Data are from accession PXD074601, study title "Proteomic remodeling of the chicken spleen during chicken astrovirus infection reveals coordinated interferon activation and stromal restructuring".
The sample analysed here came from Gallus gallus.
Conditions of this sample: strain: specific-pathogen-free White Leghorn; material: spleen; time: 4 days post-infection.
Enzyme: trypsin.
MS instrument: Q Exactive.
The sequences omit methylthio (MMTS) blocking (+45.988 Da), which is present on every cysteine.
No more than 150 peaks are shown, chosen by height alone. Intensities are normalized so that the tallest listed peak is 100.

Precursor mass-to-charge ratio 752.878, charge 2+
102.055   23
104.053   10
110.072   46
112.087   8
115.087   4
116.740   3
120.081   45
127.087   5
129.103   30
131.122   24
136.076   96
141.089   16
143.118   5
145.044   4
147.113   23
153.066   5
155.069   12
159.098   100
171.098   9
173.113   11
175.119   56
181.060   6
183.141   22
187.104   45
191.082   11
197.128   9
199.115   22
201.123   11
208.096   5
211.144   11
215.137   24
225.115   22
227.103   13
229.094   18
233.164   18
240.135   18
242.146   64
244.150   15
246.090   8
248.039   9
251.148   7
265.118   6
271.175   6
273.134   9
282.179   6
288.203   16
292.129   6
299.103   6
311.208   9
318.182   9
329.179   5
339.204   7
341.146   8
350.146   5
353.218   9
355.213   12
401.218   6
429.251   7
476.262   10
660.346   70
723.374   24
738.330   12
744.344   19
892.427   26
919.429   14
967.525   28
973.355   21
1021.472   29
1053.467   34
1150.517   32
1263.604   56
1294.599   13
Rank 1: LQLEETMPSPFGR, probability 0.99
Calculated mass: 1503.7392 Da
Backbone bonds with an ion: 7 of 12
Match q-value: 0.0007
Ions assigned:
  175.119 y1
  476.262 y4
  660.346 y6
  892.427 y8
  1021.472 y9
  1150.517 y10
  1263.604 y11
  242.146 b2
  102.055 immonium E
  104.053 immonium M
  112.087 immonium R-NH3
  120.081 immonium F